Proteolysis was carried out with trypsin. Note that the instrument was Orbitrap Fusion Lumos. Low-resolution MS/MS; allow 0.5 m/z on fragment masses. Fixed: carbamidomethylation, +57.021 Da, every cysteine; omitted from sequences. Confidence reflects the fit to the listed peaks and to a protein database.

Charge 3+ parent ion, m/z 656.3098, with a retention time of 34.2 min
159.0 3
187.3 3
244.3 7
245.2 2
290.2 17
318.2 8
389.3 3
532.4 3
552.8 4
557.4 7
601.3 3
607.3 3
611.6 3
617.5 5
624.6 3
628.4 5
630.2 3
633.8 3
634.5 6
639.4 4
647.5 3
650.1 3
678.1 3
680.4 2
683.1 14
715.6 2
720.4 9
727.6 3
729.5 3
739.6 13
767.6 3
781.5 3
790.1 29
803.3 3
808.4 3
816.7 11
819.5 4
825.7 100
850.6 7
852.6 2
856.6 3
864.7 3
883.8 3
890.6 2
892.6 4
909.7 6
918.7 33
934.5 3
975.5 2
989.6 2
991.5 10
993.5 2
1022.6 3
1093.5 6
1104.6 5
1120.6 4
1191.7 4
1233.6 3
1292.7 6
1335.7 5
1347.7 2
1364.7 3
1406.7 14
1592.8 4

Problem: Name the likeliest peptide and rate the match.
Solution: MWATIMEERFDAQNPK - confident, 99%

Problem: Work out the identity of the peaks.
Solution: 825.7 -> y14++; 918.7 -> y15++; 790.1 -> y13++; 290.2 -> a2; 683.1 -> y11++; 739.6 -> y12++; 816.7 -> y14-H2O++; 318.2 -> b2; 244.3 -> y2; 557.4 -> y5; 1104.6 -> y9; 617.5 -> y10++; 819.5 -> y7; 552.8 -> y9++; 639.4 -> b10-H2O++; 159.0 -> Imm-W; 1364.7 -> y11; 1233.6 -> y10; 389.3 -> b3; 1347.7 -> y11-NH3; 975.5 -> y8

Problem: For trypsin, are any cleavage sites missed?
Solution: 1 skipped, after R9.

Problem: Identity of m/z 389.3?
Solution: Peak m/z 389.3 -> b3: the first 3 residues (MWA), charge 1+.

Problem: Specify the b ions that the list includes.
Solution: b2 and b3.